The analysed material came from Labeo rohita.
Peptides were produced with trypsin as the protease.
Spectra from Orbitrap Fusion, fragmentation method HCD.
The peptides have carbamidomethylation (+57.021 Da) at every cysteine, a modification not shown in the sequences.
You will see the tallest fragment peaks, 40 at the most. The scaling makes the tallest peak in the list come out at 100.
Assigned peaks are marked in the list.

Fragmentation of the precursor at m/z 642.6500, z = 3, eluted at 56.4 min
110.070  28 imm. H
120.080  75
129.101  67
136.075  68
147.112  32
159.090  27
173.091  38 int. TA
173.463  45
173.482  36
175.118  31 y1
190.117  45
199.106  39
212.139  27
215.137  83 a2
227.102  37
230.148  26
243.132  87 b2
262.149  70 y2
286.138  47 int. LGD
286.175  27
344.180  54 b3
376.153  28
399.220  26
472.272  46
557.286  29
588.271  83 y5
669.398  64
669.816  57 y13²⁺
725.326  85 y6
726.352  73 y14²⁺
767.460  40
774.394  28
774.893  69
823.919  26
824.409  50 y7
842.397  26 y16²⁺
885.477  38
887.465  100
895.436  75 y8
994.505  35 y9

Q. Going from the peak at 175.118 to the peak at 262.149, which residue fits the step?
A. The gap is 87.031, which matches serine (S), residue mass 87.032.

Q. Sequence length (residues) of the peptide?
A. The peptide has 18 residues.

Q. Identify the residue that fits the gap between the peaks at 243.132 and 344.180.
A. The interval measures 101.048 and matches threonine (T), residue mass 101.048.

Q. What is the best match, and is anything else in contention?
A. IETMLGDTAVAVHPNDSR (confidence 99%)

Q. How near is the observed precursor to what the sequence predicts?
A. The error is -1.6 ppm relative to the theoretical m/z of 642.6510.

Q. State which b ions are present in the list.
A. b2 and b3.